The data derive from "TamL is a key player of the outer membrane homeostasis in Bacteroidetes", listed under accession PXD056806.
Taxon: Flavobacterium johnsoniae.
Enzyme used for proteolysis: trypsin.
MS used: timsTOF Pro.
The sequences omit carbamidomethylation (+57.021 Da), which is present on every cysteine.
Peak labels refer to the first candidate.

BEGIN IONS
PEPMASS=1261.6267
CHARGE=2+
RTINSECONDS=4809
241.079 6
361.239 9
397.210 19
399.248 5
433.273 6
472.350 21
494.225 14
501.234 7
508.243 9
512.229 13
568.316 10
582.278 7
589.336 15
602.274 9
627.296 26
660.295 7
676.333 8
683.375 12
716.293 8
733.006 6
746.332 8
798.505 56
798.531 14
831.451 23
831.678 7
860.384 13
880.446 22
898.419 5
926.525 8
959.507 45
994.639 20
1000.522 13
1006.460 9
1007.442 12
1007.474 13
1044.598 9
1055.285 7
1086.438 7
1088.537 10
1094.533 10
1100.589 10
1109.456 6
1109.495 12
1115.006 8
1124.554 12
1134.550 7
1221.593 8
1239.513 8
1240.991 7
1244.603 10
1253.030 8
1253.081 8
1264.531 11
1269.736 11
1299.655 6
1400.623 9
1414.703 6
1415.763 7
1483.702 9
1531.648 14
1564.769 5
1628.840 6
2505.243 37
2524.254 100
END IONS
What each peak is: {"397.210": "y3", "512.229": "y4", "746.332": "y6", "860.384": "y7", "1007.442": "y8", "1221.593": "y10", "589.336": "b5", "831.451": "b7", "959.507": "b8", "494.225": "y4-H2O"}
Shortlist:
  IYAIQELQLDNITFNSFDYSK	90%
PTMs: none
Mass error: +0.5 ppm
Explained intensity: 20%
Taxon: Flavobacterium johnsoniae
Observed mass: 2521.239 Da